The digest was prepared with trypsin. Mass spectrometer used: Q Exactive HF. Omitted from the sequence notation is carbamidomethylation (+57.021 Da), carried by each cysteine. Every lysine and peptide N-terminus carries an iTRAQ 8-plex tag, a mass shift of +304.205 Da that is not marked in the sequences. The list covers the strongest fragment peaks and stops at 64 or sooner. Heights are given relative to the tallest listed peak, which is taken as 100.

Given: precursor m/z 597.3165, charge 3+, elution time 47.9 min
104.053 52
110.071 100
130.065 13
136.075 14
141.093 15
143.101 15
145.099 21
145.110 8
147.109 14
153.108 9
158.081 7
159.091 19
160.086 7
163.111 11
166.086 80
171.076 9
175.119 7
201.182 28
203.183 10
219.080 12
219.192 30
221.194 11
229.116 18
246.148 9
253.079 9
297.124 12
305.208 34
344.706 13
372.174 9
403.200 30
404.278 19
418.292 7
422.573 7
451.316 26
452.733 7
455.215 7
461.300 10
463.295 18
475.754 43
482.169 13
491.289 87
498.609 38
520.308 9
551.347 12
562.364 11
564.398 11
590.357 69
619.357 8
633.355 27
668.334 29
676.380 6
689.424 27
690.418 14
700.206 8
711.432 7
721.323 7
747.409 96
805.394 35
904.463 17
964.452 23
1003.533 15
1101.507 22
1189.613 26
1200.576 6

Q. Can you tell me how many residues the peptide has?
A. The peptide has 12 residues.

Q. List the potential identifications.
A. WVVHGRPEIDMF
ID confidence: 99%
Other contenders: n/a

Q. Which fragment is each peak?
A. 104.05 is Imm-M, 110.07 is Imm-H, 159.09 is Imm-W, 166.09 is y1, 229.12 is internal ID, 297.12 is y2, 463.30 is a1, 491.29 is b1, 520.31 is b6^2, 562.36 is a2, 590.36 is b2, 633.36 is b8^2, 689.42 is b3, 747.41 is b10^2, 964.45 is y8, 1101.51 is y9, 1200.58 is y10

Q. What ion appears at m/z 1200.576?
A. The signal at m/z 1200.576 is annotated y10: the last 10 residues (VHGRPEIDMF), charge 1+.

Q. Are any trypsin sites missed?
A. Missed sites: 0.